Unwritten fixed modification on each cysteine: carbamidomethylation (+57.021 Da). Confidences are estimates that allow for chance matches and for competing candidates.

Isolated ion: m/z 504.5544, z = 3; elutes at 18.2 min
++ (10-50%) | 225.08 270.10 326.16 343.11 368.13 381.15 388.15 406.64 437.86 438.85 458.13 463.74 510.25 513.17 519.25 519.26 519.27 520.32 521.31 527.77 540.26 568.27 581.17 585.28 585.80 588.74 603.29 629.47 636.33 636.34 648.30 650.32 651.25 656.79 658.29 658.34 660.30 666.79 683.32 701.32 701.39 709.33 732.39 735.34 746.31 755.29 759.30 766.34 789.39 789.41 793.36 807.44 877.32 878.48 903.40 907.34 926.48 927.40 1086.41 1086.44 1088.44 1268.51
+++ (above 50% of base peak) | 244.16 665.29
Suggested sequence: (pyro)-EACDQHGPDLYPK (0.75)
Measured neutral mass: 1510.641 Da
Interpreted peaks: 244.16 (y2); 343.11 (b3); 458.13 (b4); 463.74 (y8²⁺); 519.26 (y9-NH3²⁺); 520.32 (y4); 527.77 (y9²⁺); 585.28 (y10²⁺); 656.79 (y11-NH3²⁺); 665.29 (y11²⁺); 732.39 (y6); 789.41 (y7); 877.32 (b8); 926.48 (y8); 1268.51 (b11)

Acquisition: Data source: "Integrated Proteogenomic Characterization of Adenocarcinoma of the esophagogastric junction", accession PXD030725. The sample analysed here came from Homo sapiens. Proteomic and phosphoproteomic profiling of esophagogastric junction adenocarcinoma tumors and paired normal adjacent tissues from patients. The design supports tumor versus normal adjacent tissue comparisons and comparison of proteomic subtypes among tumors. Experimental condition: material: esophagogastric junction tissue. Protease: trypsin. Instrument | autoflex.